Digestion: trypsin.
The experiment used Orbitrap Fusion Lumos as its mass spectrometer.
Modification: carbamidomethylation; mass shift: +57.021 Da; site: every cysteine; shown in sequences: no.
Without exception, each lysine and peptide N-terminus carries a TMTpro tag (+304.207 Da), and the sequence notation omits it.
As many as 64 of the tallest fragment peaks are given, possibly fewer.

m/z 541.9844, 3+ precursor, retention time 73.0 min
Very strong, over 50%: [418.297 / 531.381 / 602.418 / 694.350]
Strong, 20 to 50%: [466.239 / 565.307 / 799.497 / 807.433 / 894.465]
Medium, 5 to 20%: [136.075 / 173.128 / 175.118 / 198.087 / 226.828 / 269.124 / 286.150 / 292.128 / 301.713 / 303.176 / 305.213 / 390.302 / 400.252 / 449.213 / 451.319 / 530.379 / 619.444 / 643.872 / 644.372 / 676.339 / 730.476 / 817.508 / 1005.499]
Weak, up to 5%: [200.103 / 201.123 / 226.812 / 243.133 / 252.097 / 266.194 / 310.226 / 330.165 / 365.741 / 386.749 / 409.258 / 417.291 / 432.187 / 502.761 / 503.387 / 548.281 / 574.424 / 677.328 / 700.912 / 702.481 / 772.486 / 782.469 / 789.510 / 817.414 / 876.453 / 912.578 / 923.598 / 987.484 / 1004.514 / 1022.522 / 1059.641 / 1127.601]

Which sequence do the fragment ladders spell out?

The uncharged mass of the precursor at m/z 541.9844 (3+) is 1622.931 Da.

Take water plus a proton (19.018) as the start and read the y series from the C-terminus:
y1 175.118: +156.100 = R
y2 303.176: +128.058 = Q
y3 466.239: +163.063 = Y
y4 565.307: +99.068 = V
y5 694.350: +129.043 = E
y6 807.433: +113.083 = L/I
y7 894.465: +87.032 = S
y8 1022.522: +128.057 = Q
From the final y ion to the full peptide (MH+): 601.42 = unidentified residues

We read the b series from the N-terminus, starting from a proton (1.007):
b1 418.297: +417.290 = L/I with the terminal +304.21
b2 531.381: +113.084 = L/I
b3 602.418: +71.037 = A
b4 730.476: +128.058 = Q
b5 817.508: +87.032 = S
b7 1059.641: +242.133 = perhaps E + L/I (order unknown)

This spectrum was matched to ILAQSIEVYQR, which has a computed mass of 1622.932 Da. The mass differences alone cannot distinguish L from I.

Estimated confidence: confident
Interpreted peaks: 175.118 (y1), 303.176 (y2), 466.239 (y3), 565.307 (y4), 694.350 (y5), 807.433 (y6), 894.465 (y7), 1022.522 (y8), 418.297 (b1), 531.381 (b2), 602.418 (b3), 730.476 (b4), 817.508 (b5), 1059.641 (b7), 286.150 (y2-NH3), 449.213 (y3-NH3), 548.281 (y4-NH3), 676.339 (y5-H2O), 677.328 (y5-NH3), 876.453 (y7-H2O), 1004.514 (y8-H2O), 1005.499 (y8-NH3), 502.761 (y8-H2O(2+)), 799.497 (b5-H2O), 912.578 (b6-H2O), 390.302 (a1), 503.387 (a2), 574.424 (a3), 702.481 (a4), 789.510 (a5), 173.128 (int. SI-CO), 200.103 (int. AQ), 201.123 (int. SI), 243.133 (int. IE), 292.128 (int. YQ), 330.165 (int. SIE), 136.075 (imm Y), 305.213 (intact tag)